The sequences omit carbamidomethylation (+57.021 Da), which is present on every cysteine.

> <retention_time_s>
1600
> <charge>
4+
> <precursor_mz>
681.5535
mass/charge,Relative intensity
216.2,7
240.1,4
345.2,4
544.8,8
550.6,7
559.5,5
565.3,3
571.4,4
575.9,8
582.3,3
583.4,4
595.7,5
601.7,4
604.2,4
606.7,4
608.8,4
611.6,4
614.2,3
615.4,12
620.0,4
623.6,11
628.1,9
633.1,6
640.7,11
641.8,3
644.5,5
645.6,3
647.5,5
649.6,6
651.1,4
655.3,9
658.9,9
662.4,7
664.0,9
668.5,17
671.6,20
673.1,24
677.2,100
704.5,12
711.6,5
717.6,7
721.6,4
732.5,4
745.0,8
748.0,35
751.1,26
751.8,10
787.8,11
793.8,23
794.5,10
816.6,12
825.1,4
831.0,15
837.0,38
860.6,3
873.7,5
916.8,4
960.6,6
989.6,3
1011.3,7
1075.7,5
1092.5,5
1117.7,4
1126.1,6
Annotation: 216.2 (b(2)); 575.9 (y(10)++); 615.4 (b(11)++); 640.7 (y(17)+++ or y(11)++); 658.9 (b(12)++); 668.5 (b(18)+++ or y(18)-H2O+++); 677.2 (p-H2O++++); 704.5 (y(12)++); 748.0 (y(13)++); 751.1 (y(20)+++); 793.8 (y(21)+++); 816.6 (y(14)++); 831.0 (b(15)++); 837.0 (y(22)+++); 1092.5 (b(10)); 1126.1 (y(20)++)
Interpretation: SQEKTETSSNHSQESGRETPCSTR (firm)
Modifications: only the fixed ones
Error: +0.0 ppm
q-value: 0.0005
Order taken from the database: S1-Q2, T5-N10, Q13-E14, G16-R24

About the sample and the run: Organism of origin: Pogona vitticeps. The proteins had been digested by trypsin. Acquisition instrument: Orbitrap Fusion Lumos. Fragments were measured at unit resolution, so match them within 0.5 m/z.